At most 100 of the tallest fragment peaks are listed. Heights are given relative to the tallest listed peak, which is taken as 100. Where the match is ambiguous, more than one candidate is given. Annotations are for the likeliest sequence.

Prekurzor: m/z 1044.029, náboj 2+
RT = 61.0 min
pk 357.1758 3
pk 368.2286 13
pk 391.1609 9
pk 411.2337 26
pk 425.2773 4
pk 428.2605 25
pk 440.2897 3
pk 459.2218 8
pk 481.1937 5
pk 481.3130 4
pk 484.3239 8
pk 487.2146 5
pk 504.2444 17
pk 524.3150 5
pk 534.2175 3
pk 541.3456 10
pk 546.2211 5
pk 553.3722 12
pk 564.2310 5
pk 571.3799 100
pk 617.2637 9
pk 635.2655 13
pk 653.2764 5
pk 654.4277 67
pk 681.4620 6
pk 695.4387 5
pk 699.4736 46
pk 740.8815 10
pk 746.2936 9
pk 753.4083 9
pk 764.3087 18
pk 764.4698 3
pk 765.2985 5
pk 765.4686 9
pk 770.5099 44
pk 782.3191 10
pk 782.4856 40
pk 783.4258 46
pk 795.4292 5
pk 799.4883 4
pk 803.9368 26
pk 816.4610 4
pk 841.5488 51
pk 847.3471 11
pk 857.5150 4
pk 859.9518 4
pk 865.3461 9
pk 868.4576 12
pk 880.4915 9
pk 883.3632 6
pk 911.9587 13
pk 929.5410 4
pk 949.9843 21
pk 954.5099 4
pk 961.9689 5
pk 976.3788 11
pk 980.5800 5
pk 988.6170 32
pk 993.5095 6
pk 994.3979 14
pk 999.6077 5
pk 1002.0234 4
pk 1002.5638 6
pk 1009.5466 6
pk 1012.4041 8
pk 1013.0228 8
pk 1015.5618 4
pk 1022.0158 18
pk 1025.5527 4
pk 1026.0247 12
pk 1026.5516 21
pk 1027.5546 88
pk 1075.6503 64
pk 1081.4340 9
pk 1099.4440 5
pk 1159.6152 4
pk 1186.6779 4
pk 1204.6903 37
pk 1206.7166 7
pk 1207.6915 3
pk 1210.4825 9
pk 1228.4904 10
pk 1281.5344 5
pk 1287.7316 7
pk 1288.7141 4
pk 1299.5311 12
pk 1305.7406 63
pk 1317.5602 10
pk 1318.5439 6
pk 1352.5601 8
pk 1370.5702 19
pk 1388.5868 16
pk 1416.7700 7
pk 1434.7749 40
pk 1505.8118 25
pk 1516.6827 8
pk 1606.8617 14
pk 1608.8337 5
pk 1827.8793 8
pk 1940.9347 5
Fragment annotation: 571.3799 -> y5 | 699.4736 -> y6 +K | 770.5099 -> y7 +A | 841.5488 -> y8 +A | 988.6170 -> y9 +F | 1075.6503 -> y10 +S | 1204.6903 -> y11 +E | 1305.7406 -> y12 +T | 1434.7749 -> y13 +Q[Deamidated] | 1505.8118 -> y14 +A | 753.4083 -> y14(2+) | 1606.8617 -> y15 +T | 803.9368 -> y15(2+) | 868.4576 -> y16(2+) +E | 949.9843 -> y17(2+) +Y | 993.5095 -> y18(2+) +S | 481.1937 -> b4 | 653.2764 -> b6 +TA | 782.3191 -> b7 +Q[Deamidated] | 883.3632 -> b8 +T | 1012.4041 -> b9 +E | 1099.4440 -> b10 +S | 1317.5602 -> b12 +FA | 1388.5868 -> b13 +A | 1516.6827 -> b14 +K | 1827.8793 -> b17 +PTI | 1940.9347 -> b18 +L | 553.3722 -> y5-H2O | 681.4620 -> y6-H2O | 1186.6779 -> y11-H2O | 1287.7316 -> y12-H2O | 1288.7141 -> y12-NH3 | 1416.7700 -> y13-H2O | 795.4292 -> y15-NH3(2+) | 859.9518 -> y16-NH3(2+) | 564.2310 -> b5-H2O | 635.2655 -> b6-H2O | 764.3087 -> b7-H2O | 765.2985 -> b7-NH3 | 865.3461 -> b8-H2O | 994.3979 -> b9-H2O | 1081.4340 -> b10-H2O | 1228.4904 -> b11-H2O | 1299.5311 -> b12-H2O | 1370.5702 -> b13-H2O | 961.9689 -> b18-H2O(2+) | 368.2286 -> int AAKP | 425.2773 -> int PTIL
Assignment: TSYETAQ[Deamidated]TESFAAKPTILK - secure
PTMs: deamidation on Q7; Explained intensity: 58%; Bond coverage: 16 of 18; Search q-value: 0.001; Precursor neutral mass: 2086.043 Da; Order not fixed by the main ion series: P15-I17

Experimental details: For digestion, trypsin was used. Recorded with CID fragmentation (instrument: LTQ Orbitrap Velos).